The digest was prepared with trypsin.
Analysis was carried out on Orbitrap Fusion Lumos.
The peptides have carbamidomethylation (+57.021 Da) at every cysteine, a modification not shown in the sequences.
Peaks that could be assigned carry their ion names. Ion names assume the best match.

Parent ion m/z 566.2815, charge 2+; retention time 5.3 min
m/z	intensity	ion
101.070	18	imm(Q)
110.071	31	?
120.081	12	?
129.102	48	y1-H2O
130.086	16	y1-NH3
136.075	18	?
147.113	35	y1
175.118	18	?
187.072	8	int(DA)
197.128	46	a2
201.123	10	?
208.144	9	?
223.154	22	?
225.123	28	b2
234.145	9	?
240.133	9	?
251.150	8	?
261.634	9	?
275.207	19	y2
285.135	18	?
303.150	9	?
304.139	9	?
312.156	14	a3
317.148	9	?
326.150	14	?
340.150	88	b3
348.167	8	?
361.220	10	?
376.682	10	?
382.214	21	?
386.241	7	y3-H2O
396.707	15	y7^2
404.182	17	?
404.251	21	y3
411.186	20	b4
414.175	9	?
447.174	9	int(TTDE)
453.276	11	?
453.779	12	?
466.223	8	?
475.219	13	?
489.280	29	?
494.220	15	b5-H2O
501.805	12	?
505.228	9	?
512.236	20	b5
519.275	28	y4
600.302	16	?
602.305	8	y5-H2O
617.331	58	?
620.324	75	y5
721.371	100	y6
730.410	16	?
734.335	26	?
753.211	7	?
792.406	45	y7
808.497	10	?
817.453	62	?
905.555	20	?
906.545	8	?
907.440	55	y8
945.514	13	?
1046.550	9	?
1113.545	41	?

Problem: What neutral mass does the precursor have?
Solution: 1130.548 Da [(m/z − 1.00728) × 2].

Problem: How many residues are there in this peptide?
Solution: It has 10 residues.

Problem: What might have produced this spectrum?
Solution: [Gln->pyro-Glu]-QLDATTDEKK
Chance of being right: 0.99
Next best: none found
Another precursor seems to contribute: HFHTQTQSLQQSVR, charge 3, m/z 566.29; its peaks: y1 175.118, b2 285.135, y3 361.220, y4 489.280, y5 617.331, y7 817.453, y8 945.514, y9 1046.550